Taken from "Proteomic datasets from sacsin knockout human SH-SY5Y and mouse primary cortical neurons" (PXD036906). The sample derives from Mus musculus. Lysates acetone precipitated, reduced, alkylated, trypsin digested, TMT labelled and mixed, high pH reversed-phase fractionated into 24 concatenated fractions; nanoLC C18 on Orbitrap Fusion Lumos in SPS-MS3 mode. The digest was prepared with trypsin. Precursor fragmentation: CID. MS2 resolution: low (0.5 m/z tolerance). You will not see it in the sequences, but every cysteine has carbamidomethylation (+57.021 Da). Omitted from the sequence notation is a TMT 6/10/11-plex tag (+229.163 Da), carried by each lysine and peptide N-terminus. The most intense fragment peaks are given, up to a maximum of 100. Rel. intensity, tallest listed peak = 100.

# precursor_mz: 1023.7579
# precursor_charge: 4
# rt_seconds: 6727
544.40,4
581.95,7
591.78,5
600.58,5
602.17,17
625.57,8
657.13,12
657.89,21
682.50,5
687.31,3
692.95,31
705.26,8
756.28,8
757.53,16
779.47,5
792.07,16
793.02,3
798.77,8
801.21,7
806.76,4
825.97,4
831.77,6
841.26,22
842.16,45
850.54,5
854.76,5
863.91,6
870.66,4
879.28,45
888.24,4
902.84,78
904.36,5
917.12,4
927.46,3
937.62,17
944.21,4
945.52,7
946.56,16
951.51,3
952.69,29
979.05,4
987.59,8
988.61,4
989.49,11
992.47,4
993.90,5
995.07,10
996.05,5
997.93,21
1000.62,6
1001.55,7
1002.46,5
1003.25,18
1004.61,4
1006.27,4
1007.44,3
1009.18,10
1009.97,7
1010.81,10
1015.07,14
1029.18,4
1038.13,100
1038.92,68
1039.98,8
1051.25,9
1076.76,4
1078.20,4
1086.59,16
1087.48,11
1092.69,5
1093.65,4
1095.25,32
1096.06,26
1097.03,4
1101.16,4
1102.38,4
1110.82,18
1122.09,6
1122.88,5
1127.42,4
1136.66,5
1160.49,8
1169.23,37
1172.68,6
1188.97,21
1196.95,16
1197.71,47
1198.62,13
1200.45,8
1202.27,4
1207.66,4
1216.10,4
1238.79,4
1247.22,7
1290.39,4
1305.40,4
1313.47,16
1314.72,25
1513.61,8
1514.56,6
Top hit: GGTS[Phospho]PYNTLIAESVGFNPSSPPVFNSPGSYREPK
Assignment confidence: low
Runners-up: GGTSPY[Phospho]NTLIAESVGFNPSSPPVFNSPGSYREPK - very low; GGT[Phospho]SPYNTLIAESVGFNPSSPPVFNSPGSYREPK - very low
Same sequence; the site is what is uncertain.
Source protein: Adhesion G protein-coupled receptor L1 (Adgrl1, Q80TR1)
Residues: 1189-1222
Peak identities, taking the likeliest candidate: 602.17 is y3 | 757.53 is b12(2+) | 798.77 is y20(3+) | 902.84 is y14(2+) | 952.69 is b16(2+) | 989.49 is b8-H3PO4 or y16(2+) | 1009.18 is b18-H3PO4(2+) | 1038.13 is y17(2+) | 1095.25 is y18(2+) | 1196.95 is y20(2+) | 1200.45 is b9 | 1290.39 is y22(2+) | 1313.47 is b10 | 1513.61 is b12 | 1514.56 is b12 M+1